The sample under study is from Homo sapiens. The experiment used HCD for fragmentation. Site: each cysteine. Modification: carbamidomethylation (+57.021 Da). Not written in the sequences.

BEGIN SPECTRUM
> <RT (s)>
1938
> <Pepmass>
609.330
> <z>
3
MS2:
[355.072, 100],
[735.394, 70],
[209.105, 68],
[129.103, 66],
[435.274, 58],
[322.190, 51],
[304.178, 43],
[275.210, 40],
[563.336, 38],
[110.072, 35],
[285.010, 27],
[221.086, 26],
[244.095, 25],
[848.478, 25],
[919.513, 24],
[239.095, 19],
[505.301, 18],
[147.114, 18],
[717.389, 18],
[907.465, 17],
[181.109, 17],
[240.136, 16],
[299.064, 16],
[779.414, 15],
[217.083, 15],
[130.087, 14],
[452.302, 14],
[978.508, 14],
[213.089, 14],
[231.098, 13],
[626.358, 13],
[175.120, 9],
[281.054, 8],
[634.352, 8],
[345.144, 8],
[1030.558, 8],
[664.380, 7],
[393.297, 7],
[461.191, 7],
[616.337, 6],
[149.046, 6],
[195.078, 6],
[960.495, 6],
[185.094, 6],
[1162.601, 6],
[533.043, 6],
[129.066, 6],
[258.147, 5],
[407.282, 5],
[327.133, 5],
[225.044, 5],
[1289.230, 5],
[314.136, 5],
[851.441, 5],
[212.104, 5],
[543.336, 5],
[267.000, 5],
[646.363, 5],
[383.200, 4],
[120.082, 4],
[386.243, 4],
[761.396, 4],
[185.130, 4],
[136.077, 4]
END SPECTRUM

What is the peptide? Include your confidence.
HAILQTDQALTETEKK
Match confidence: almost certain
Not ruled out: nothing close

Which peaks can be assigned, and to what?
immonium H	110.072
y1-H2O	129.103
y1-NH3	130.087
y1	147.114
a2	181.109
internal AI	185.130
b2	209.105
internal TE-H2O	213.089
internal TD	217.083
internal TE	231.098
internal EK-H2O	240.136
internal DQ	244.095
internal EK	258.147
y2	275.210
b3-H2O	304.178
b3	322.190
internal QTD-H2O	327.133
internal QTD	345.144
y3-H2O	386.243
a4	407.282
b4	435.274
internal TETE	461.191
y4	505.301
b5	563.336
y5-H2O	616.337
y5	634.352
b6-H2O	646.363
b6	664.380
y6-H2O	717.389
y6	735.394
b7-H2O	761.396
b7	779.414
y7	848.478
b8	907.465
y8	919.513
b9-H2O	960.495
b9	978.508
y9-NH3	1030.558
y10	1162.601